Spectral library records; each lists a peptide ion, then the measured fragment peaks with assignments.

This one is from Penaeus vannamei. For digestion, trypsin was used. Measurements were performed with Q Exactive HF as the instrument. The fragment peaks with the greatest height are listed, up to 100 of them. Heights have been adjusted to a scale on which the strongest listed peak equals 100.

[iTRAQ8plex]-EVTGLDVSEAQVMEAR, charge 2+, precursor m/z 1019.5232
110.071  9.17
112.087  3.57 = R-NH3 immonium
139.086  5.75
141.094  21.67
143.101  11.45
145.099  19.77
145.111  7.35
147.110  26.41
149.116  5.46
158.080  4.02
158.093  5.23 = y1-NH3
159.104  6.06
160.087  4.89
163.111  8.73
175.119  26.51 = y1
183.149  4.70
188.150  4.42
201.182  43.95
203.183  13.70
205.190  5.95
211.144  9.06
219.191  22.46
221.193  11.17
223.199  5.84
229.130  5.23 = y2-NH3
246.156  34.29 = y2
266.124  3.27
277.220  4.14
304.225  5.31
305.206  27.70
310.210  5.69
323.214  3.07
376.278  9.48
387.191  3.07
404.274  88.65
406.261  10.05 = a1
415.252  10.38
416.178  6.39 = int SEAQ
433.249  5.04
434.253  100.00 = b1
451.311  7.41
461.294  9.91
487.312  36.03
489.219  3.92 = y4-NH3
505.322  65.06 = a2
506.243  4.42 = y4
509.785  4.73
533.317  28.34 = b2
558.386  4.01
559.379  3.69
560.365  11.45
561.365  14.12
576.396  21.59
586.381  52.63
587.383  55.80
604.390  77.50
605.291  7.26
605.394  95.19
616.356  5.49 = b3-H2O
634.374  8.34 = b3
691.394  11.09 = b4
702.441  5.88
776.490  3.87
787.527  4.65
792.446  8.71
804.395  14.63 = y7
814.528  5.71
815.542  16.45
914.600  24.85
919.507  16.72 = b6
920.498  12.57
931.966  3.42
933.454  4.77 = y8
934.422  3.13
1001.609  3.98
1002.506  5.86
1011.025  5.74 = precursor-NH3++
1011.512  8.24
1021.477  6.81
1119.547  34.14 = y10
1234.582  16.51 = y11
1236.598  3.88
1347.637  4.94 = y12
1404.668  13.11 = y13
1406.698  5.42
1505.727  23.38 = y14
1507.713  7.29
1604.773  17.15 = y15
1605.816  17.39
1715.779  5.64
1716.809  4.79
1733.843  18.79
1734.820  19.57
1819.870  5.79
1820.858  7.04
1878.888  3.86
1894.995  5.22
1895.953  4.58
1896.941  6.57
2074.220  4.26
Confidence in the match: 99%

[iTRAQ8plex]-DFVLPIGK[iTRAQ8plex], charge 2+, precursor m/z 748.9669
101.071  6.55
110.071  21.95
136.076  12.39
139.086  13.32
141.093  19.92
143.099  30.62
143.110  9.95
145.099  41.77
145.110  13.18
147.110  14.11
149.117  12.97
157.097  6.29
158.081  7.71
159.091  7.43
159.104  6.54
160.088  9.50
161.110  9.75
163.111  33.02
169.133  6.07
175.119  17.79
183.149  11.78
188.109  7.98
188.150  6.98
197.128  7.21
199.143  10.29
201.182  100.00
203.183  22.56
205.190  18.03
211.143  7.73
212.102  6.91
219.148  5.88
219.192  78.56
219.584  6.55
221.193  20.99
223.200  15.75
229.093  4.91
230.113  34.58
231.159  5.46
253.079  35.48
269.149  5.40
283.205  8.78
290.153  6.72
305.208  37.26
312.228  13.79
321.199  5.60
322.234  6.32
323.215  9.74
326.172  8.10
390.139  9.42
390.296  5.20
411.296  6.54
418.291  38.88
419.234  6.92
420.237  88.93 = b1
433.265  10.37
445.309  13.68
451.314  64.90 = y1
472.292  4.99
474.334  6.49
500.289  10.72
508.340  29.10 = y2
532.332  13.09
539.310  13.46 = a2
541.261  6.91
547.338  8.45
548.365  17.21
564.395  15.47
567.306  50.59 = b2
614.377  16.17
616.362  9.78
621.418  5.42 = y3
631.405  14.61
634.370  11.09
638.380  22.68 = a3
648.354  6.43 = b3-H2O
649.353  6.84
665.373  5.74
666.375  79.00 = b3
677.481  9.52
702.435  7.70
718.475  76.40 = y4
730.397  18.08
751.465  11.45 = a4
752.463  20.71
770.459  7.49
779.459  62.26 = b4
831.561  22.33 = y5
876.505  5.26 = b5
888.505  15.39
891.426  4.97
913.441  11.35
969.977  5.51
1077.705  9.58 = y7
1078.695  5.21
1167.444  6.28
1192.724  23.18
1194.719  10.83
1278.720  5.75
1336.794  6.14
1354.806  7.80
Confidence in the match: 99%

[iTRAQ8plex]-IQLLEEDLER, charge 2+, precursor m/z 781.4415
143.101  21.92
143.110  10.45
145.099  45.81
145.110  12.53
148.041  3.52
157.108  4.95 = y1-H2O
158.093  10.02 = y1-NH3
161.111  5.61
163.111  15.13
168.292  2.95
175.119  81.35 = y1
201.182  50.99
217.137  6.68
219.192  23.62
220.192  3.96
225.124  6.54 = int LE-H2O
242.151  10.21 = int QL
243.134  9.41 = int LE
269.125  7.29
287.136  9.07 = y2-NH3
304.163  8.10 = y2
304.228  16.08
305.211  29.90 = tag ion
328.169  10.38
355.231  6.91 = int QLL
356.110  4.76 = int EED-H2O
358.161  4.25 = int EDL
374.118  5.27 = int EED
390.300  19.89 = a1
400.219  6.09 = y3-NH3
417.245  86.40 = y3
417.299  4.66
418.296  86.40 = b1
441.253  4.67
487.202  5.08 = int LEED
515.245  4.82 = y4-NH3
518.358  5.07 = a2
532.274  24.50 = y4
533.271  5.30
546.356  41.93 = b2
547.352  8.55
659.438  25.22 = b3
661.317  28.97 = y5
672.848  6.97
728.347  4.94
772.519  10.76 = b4
790.361  20.25 = y6
901.563  10.27 = b5
903.440  26.49 = y7
1016.520  27.57 = y8
1030.601  4.22 = b6
1126.573  14.75 = y9-H2O
1127.565  33.44 = y9-NH3
1144.586  55.79 = y9
1222.624  4.99
1257.343  5.28
1257.669  100.00
1343.689  14.71
1344.689  15.12
1401.753  11.36
1417.774  10.22
1419.767  25.82
Confidence in the match: 99%

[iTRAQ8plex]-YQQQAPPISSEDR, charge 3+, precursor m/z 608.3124
101.071  3.83 = Q immonium
110.071  2.95
112.087  1.43 = R-NH3 immonium
129.065  1.02
136.076  2.30 = Y immonium
139.087  2.15
141.093  5.28
143.099  2.49
145.099  3.12
147.109  4.68
156.077  1.37
156.102  15.23
158.081  3.69
158.108  24.00
159.103  3.89
160.088  5.73
163.097  1.16
163.111  1.32
174.055  2.11
175.119  7.32 = y1
183.149  1.25
201.182  4.43
203.183  5.73
205.189  1.56
210.086  1.12
213.122  1.06
213.158  1.14
214.162  1.24
215.165  2.54
219.192  4.61
221.193  5.03
240.098  2.01
244.140  3.56
257.124  1.84
290.145  1.20 = y2
298.670  2.01
305.207  4.26
321.200  1.52
323.216  1.30
349.195  1.85
350.198  2.18
360.184  1.87
362.699  2.02
369.256  1.14
402.197  1.13 = y7++
426.728  1.19
433.281  1.12
434.259  6.21
440.276  1.38 = a1
445.180  3.79
450.723  6.54 = y8++
451.309  1.90
468.273  7.19 = b1
489.343  1.04
517.274  1.88
518.282  2.60
535.289  1.00
536.289  1.36
546.268  1.99
549.276  9.00
554.775  4.93
555.276  100.00
561.277  7.40
565.401  1.26
579.763  5.47
590.367  6.23
591.369  6.68
593.247  2.61 = y5
596.331  5.03 = b2
648.344  1.63
665.373  2.75
676.303  2.84
706.339  1.21 = y6
724.390  3.22 = b3
726.336  1.06
803.388  4.96 = y7
805.346  9.53
838.420  1.62
852.454  2.39 = b4
866.415  1.78
882.436  1.19 = y8-H2O
883.428  1.26
889.366  2.37
900.439  10.10 = y8
910.511  1.46
912.379  1.34
923.484  2.14 = b5
945.432  2.16
963.441  7.54
971.480  1.10 = y9
Confidence in the match: 99%

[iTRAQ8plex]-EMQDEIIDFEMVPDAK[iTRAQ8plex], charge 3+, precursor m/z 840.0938
101.071  3.78 = Q immonium
102.055  7.10 = E immonium
104.053  9.36 = M immonium
110.071  14.14
130.065  4.42
136.075  14.31
139.086  3.16
141.092  7.38
143.101  12.33
143.110  5.27
145.099  14.87
145.110  7.29
147.109  7.55
149.116  3.29
156.076  3.84
157.097  3.57
158.081  3.57
159.091  11.63
159.104  3.78
160.088  4.59
161.110  3.66
163.110  8.26
169.097  4.21
175.087  3.69
175.119  11.88
183.149  3.43
185.092  7.15 = int PD-CO
188.110  3.67
199.180  3.36
201.182  29.44
203.121  3.84
203.183  12.18
205.190  4.46
211.144  3.11
213.086  10.94 = int PD
219.192  38.38
221.194  10.09
223.200  5.95
229.117  8.62 = int ID
235.106  18.53 = int DF-CO
245.075  3.02 = int DE
253.078  20.75
261.091  2.96 = int EM
263.102  14.95 = int DF
277.118  15.34 = int FE
284.124  4.38 = int PDA
304.168  3.63
305.208  17.37
323.219  6.18
342.202  6.49 = int IID
367.719  29.83 = y4++
369.213  3.18
370.142  3.23
376.187  4.05 = int IDF
376.246  4.82
387.165  2.70
392.143  12.38 = int DFE
404.692  2.96
418.289  8.19
419.246  3.42
420.239  3.46
434.252  20.80 = b1
451.314  35.30 = y1
469.212  12.71
516.246  7.46
522.263  3.10
522.353  41.38 = y2
525.755  15.22
528.796  3.17
531.375  3.01
555.335  4.19
564.399  5.48
565.293  7.24 = b2
582.300  5.71
604.349  3.24
622.317  4.76
637.381  12.26 = y3
693.353  9.16 = b3
733.426  5.67
734.432  100.00 = y4
796.444  5.24
808.377  14.28 = b4
823.470  3.08
831.473  2.93
833.496  9.06 = y5
834.486  5.07
916.514  2.79
917.495  2.67
936.421  3.30
937.419  54.83 = b5
964.539  5.24 = y6
1022.515  2.96 = a6
1049.506  3.63
1050.504  48.73 = b6
1056.582  4.39
1163.590  18.80 = b7
1278.612  34.47 = b8
1375.717  3.30
1425.696  3.49
1554.722  6.45 = b10
Confidence in the match: 99%